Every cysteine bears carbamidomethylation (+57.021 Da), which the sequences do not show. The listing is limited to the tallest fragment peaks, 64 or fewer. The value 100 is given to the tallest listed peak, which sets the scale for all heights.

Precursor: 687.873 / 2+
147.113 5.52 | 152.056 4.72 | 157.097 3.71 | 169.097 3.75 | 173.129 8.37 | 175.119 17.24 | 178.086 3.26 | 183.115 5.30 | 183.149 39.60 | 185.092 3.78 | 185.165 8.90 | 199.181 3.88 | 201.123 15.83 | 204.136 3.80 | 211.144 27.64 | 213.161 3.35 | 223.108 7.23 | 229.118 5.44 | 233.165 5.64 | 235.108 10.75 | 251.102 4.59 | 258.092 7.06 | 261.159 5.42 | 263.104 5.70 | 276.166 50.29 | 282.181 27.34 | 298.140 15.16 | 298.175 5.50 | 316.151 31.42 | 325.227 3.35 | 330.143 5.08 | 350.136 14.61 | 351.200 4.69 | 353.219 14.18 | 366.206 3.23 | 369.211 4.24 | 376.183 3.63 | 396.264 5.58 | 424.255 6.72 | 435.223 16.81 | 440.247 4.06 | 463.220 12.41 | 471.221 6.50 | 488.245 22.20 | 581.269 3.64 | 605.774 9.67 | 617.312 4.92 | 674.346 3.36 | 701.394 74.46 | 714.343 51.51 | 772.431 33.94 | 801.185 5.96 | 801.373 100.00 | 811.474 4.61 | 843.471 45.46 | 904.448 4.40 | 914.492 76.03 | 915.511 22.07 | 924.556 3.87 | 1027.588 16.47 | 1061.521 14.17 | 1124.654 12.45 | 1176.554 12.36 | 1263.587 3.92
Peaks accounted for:
mz,ion
175.119,y1 +R
701.394,y6
351.200,y6++
772.431,y7 +A
843.471,y8 +A
1027.588,y10 +LA
251.102,b2 +YS
674.346,b7
330.143,b3-H2O
223.108,a2
282.181,int. PLA
298.175,int. SPL
353.219,int. PLAA
369.211,int. SPLA
424.255,int. PLAAA
Peptide call: YSPLAAAPTTNIR, secure
Formula: C61H99N17O19 | Monoisotopic mass: 1373.7303 Da | Organism: Cupriavidus metallidurans | Observed mass: 1373.731 Da
Apparently also in the isolation window: LSDFISPEPDTR, charge 2, m/z 688.84; its peaks: b2 201.123, y2 276.166, b3 316.151, b4 463.220, y4 488.245, y6 714.343, y7 801.373, y9 1061.521, y10 1176.554, y11 1263.587

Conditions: Origin (species): Cupriavidus metallidurans CH34. Sample conditions: medium: Tris-buffered mineral salt medium with sodium gluconate. The proteins were cleaved with trypsin. Fragment spectra were generated by HCD and measured on Orbitrap Exploris 480.